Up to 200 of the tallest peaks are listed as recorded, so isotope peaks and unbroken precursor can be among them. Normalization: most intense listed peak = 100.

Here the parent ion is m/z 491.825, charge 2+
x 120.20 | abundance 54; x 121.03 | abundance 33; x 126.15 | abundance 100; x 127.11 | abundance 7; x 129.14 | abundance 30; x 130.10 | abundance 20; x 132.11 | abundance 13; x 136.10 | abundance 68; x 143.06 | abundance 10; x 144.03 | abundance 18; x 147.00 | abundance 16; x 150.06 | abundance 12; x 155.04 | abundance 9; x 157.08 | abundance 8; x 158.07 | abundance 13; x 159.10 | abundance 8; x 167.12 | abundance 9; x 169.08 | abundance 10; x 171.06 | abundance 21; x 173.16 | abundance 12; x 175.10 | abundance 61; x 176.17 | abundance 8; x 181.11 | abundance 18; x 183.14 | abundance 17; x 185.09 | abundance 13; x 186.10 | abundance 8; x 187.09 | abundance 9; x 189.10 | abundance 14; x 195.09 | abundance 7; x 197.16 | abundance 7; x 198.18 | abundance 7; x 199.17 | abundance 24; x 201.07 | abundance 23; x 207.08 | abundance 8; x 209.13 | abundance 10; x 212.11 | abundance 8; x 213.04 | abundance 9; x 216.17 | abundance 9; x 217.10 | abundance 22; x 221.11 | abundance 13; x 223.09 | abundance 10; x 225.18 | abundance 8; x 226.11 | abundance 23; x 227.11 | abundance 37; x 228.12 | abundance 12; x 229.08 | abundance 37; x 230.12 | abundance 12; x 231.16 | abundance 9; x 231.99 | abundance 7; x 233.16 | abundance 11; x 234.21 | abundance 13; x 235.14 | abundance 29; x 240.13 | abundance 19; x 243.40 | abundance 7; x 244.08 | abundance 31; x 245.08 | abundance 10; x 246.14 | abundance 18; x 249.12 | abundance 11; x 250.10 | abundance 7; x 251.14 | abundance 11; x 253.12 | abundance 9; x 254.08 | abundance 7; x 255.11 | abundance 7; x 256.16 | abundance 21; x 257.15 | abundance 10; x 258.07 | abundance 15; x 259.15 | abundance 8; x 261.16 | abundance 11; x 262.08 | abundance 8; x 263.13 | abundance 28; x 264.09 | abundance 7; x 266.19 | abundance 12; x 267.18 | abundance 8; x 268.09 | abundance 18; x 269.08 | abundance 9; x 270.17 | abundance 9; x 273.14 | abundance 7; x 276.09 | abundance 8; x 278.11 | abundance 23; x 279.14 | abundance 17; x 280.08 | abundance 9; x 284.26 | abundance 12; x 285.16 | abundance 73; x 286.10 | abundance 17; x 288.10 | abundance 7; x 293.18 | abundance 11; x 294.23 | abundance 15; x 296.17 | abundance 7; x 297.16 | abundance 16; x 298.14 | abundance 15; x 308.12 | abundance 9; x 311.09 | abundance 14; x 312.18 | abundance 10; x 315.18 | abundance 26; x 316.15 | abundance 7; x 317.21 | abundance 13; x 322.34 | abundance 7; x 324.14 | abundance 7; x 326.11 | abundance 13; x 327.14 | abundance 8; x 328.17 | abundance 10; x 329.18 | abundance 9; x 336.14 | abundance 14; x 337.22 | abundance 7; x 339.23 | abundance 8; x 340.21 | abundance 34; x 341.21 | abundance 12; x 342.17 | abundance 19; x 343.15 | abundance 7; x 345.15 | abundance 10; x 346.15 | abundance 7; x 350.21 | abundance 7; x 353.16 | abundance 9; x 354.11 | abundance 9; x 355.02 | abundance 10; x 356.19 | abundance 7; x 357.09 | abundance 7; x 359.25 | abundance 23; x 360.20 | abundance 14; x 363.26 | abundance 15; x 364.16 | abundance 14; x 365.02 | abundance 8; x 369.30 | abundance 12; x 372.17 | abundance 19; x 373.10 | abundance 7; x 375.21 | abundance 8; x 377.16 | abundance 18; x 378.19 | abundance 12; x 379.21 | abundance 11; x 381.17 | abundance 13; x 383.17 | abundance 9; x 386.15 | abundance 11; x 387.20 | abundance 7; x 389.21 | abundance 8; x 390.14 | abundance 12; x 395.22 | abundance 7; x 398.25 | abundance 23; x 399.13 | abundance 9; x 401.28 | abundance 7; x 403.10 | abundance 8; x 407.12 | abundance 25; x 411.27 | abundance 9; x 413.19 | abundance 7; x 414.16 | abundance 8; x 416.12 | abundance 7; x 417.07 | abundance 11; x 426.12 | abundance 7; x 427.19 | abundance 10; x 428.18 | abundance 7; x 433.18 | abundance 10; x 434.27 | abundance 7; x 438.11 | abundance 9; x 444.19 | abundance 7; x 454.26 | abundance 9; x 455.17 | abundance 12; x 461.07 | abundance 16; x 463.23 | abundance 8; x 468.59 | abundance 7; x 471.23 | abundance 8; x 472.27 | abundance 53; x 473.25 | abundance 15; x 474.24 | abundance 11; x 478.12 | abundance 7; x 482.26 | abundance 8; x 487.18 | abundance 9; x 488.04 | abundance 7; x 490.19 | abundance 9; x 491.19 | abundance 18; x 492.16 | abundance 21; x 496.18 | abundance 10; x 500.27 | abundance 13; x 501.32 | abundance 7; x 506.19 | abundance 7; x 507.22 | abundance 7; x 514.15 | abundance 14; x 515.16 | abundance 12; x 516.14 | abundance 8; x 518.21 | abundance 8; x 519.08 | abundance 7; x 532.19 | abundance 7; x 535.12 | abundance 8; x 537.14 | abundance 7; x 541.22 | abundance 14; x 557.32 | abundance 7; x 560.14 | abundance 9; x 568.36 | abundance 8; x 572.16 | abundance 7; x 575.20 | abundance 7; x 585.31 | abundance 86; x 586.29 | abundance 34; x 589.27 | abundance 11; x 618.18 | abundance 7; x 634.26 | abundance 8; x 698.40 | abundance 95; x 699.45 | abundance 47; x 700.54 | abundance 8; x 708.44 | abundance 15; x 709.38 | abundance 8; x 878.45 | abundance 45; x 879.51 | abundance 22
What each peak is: 175.10 y1, 246.14 y2, 359.25 y3, 472.27 y4, 585.31 y5, 698.40 y6, 285.16 b2, 398.25 b3, 157.08 y1-18, 568.36 y5-17, 268.09 b2-17, 381.17 b3-17, 399.13 b3 M+1, 473.25 y4 M+1, 586.29 y5 M+1, 699.45 y6 M+1
Assignment: NK[Acetyl]LILIAR
Confidence: medium, 70%
Also possible: [Acetyl]-NKLILIAR [very low, 30%]
These differ only in where the modification sits.
From protein: 4-aminobutyrate aminotransferase, mitochondrial (Abat, P61922) | Residues: 451-458

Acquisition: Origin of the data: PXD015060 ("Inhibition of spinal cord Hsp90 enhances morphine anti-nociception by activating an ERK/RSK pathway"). Sample from Mus musculus. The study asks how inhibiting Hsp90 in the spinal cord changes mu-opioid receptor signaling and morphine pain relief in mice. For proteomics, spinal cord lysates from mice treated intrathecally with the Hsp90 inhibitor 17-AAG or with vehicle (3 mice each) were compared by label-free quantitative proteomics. Sample conditions: material: spinal cord lysate; extract: SDS-PAGE gel slice, in-gel trypsin digest. Recorded on Orbitrap Fusion Lumos. The fragment scans are low resolution (about ±0.5 m/z).